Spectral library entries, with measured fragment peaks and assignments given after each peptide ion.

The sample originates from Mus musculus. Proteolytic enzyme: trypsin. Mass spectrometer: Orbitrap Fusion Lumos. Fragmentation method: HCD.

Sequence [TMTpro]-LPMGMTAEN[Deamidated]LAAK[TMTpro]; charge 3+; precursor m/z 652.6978
104.053 ... 20 Imm-M;
110.071 ... 26;
120.081 ... 57;
136.076 ... 17;
149.136 ... 15;
149.146 ... 31;
149.156 ... 21;
149.165 ... 14;
159.092 ... 41;
173.092 ... 12;
174.055 ... 26;
178.257 ... 25;
202.050 ... 10;
203.066 ... 10;
205.081 ... 21;
230.170 ... 27;
244.933 ... 10;
272.107 ... 13;
302.135 ... 10 internal TAE;
305.215 ... 36 whole tag;
323.226 ... 10;
348.256 ... 19;
376.252 ... 35;
388.289 ... 12;
390.303 ... 10 a1+;
417.162 ... 15 internal PMGM;
417.732 ... 10;
418.299 ... 74 b1+;
420.242 ... 11;
440.283 ... 19;
451.320 ... 100 y1+;
459.249 ... 43;
468.250 ... 11;
468.285 ... 23;
486.286 ... 17;
494.767 ... 19;
517.132 ... 15;
522.357 ... 86 y2+;
523.321 ... 13;
524.324 ... 53;
540.348 ... 10;
541.350 ... 21;
564.346 ... 10;
592.342 ... 33;
593.395 ... 62 y3+;
600.333 ... 25;
615.344 ... 17;
624.388 ... 35;
646.392 ... 46 b3+;
703.413 ... 53 b4+;
711.366 ... 10;
744.391 ... 14;
750.404 ... 10;
751.408 ... 13;
821.507 ... 10 y5+;
824.378 ... 67;
833.319 ... 10;
834.455 ... 51 b5+;
859.433 ... 10;
875.459 ... 10;
913.465 ... 10;
935.501 ... 21 b6+;
1010.460 ... 23;
1250.605 ... 24 b9+
Match probability: 0.99

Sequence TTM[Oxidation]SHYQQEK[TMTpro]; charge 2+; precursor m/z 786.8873
103.538 ... 5;
107.038 ... 6;
107.579 ... 6;
110.071 ... 29 Imm-H;
144.462 ... 7;
146.777 ... 7;
156.431 ... 8;
158.964 ... 8;
178.256 ... 57;
178.266 ... 37;
197.103 ... 11 internal SH-CO;
203.102 ... 15 b2+;
204.145 ... 8;
225.099 ... 11 internal SH;
230.170 ... 21;
233.180 ... 9;
250.055 ... 10;
273.134 ... 16 internal HY-CO;
289.161 ... 9;
301.130 ... 23 internal HY;
305.215 ... 17 whole tag;
388.162 ... 13 internal SHY;
419.161 ... 11 b4-H2O+;
451.319 ... 73 y1+;
482.237 ... 25;
492.221 ... 18;
510.231 ... 27 b5-CH4SO+;
527.804 ... 10;
546.234 ... 42;
556.219 ... 19 b5-H2O+;
568.806 ... 40 y6++;
580.363 ... 58 y2+;
612.323 ... 17 y7++;
618.241 ... 9;
640.833 ... 14;
653.839 ... 17;
655.288 ... 21;
673.297 ... 37 b6-CH4SO+;
691.396 ... 23 y3-NH3+;
708.421 ... 61 y3+;
709.300 ... 25 a6+;
723.871 ... 14;
737.297 ... 21 b6+;
754.887 ... 100 parent-CH4SO++;
801.359 ... 13;
818.470 ... 28 y4-H2O+;
819.454 ... 41 y4-NH3+;
836.483 ... 87 y4+;
847.336 ... 14 b7-H2O+;
865.346 ... 12 b7+;
934.470 ... 10;
964.506 ... 13;
973.325 ... 11;
999.543 ... 89 y5+;
1058.455 ... 21 b9-CH4SO+;
1250.386 ... 14;
1274.859 ... 11;
1348.633 ... 13;
1350.647 ... 14;
1353.657 ... 19;
1492.630 ... 11
Match probability: 0.99

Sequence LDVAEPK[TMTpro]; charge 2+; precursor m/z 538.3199
110.071 ... 2;
143.118 ... 4 internal VA-CO;
149.045 ... 2;
157.134 ... 3;
167.055 ... 2;
171.113 ... 11 internal VA;
173.092 ... 4 internal AE-CO;
175.119 ... 1;
178.255 ... 4;
178.265 ... 9;
181.097 ... 2;
183.113 ... 2;
187.108 ... 5 internal DV-CO;
201.087 ... 18 internal AE;
201.123 ... 5 a2+;
209.092 ... 2;
210.025 ... 3;
215.103 ... 8 internal DV;
223.064 ... 1;
225.124 ... 1;
229.119 ... 25 b2+;
230.171 ... 6;
255.134 ... 3;
268.129 ... 2;
274.690 ... 11;
286.140 ... 7 internal DVA;
299.062 ... 3;
300.062 ... 6;
300.156 ... 6 internal VAE;
300.192 ... 3 a3+;
301.059 ... 5;
305.214 ... 8 whole tag;
313.140 ... 3;
314.172 ... 3;
323.225 ... 2;
328.187 ... 18 b3+;
340.151 ... 3;
353.219 ... 1;
358.161 ... 2;
371.230 ... 2 a4+;
388.288 ... 6;
399.224 ... 4 b4+;
400.228 ... 4;
406.980 ... 1;
412.208 ... 2;
415.183 ... 4 internal DVAE;
417.034 ... 1;
418.036 ... 3;
429.199 ... 6;
451.320 ... 24 y1+;
513.224 ... 2;
522.231 ... 3;
548.373 ... 100 y2+;
659.405 ... 8 y3-H2O+;
660.409 ... 9;
677.416 ... 4 y3+;
678.419 ... 6;
748.454 ... 6 y4+;
749.457 ... 10;
848.525 ... 2;
870.325 ... 2;
886.327 ... 2;
887.329 ... 2;
889.334 ... 2
Match probability: 0.98